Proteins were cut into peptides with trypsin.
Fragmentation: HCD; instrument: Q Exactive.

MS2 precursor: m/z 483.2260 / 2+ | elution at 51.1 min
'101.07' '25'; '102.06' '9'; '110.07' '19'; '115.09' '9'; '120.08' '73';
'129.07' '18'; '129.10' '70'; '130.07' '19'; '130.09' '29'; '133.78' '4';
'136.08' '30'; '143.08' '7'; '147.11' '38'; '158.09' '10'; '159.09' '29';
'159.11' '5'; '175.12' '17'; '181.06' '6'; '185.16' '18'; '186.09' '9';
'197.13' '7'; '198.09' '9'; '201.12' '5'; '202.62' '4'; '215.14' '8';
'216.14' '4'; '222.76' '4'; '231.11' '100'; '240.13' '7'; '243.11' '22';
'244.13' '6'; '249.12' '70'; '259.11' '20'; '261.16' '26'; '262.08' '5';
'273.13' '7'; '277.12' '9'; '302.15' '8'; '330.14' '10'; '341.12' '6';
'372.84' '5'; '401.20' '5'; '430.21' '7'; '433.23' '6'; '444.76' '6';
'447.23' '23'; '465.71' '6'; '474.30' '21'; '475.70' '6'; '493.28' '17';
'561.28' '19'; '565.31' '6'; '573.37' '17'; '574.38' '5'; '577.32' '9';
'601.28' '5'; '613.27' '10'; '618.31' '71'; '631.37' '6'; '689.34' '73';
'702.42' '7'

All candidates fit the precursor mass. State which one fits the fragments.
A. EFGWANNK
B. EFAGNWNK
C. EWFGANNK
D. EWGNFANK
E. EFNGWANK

Best fit: B

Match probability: 0.99
What each peak is: [(101.07, "int. AG-CO"), (102.06, "a1"), (120.08, "imm(F)"), (129.07, "int. AG"), (129.10, "y1-H2O"), (130.09, "y1-NH3"), (147.11, "y1"), (159.09, "imm(W)"), (243.11, "int. AGN"), (244.13, "y2-NH3"), (249.12, "a2"), (259.11, "b2-H2O"), (261.16, "y2"), (277.12, "b2"), (330.14, "b3-H2O"), (430.21, "y3-NH3"), (447.23, "y3"), (561.28, "y4"), (601.28, "y5-NH3"), (618.31, "y5"), (689.34, "y6")]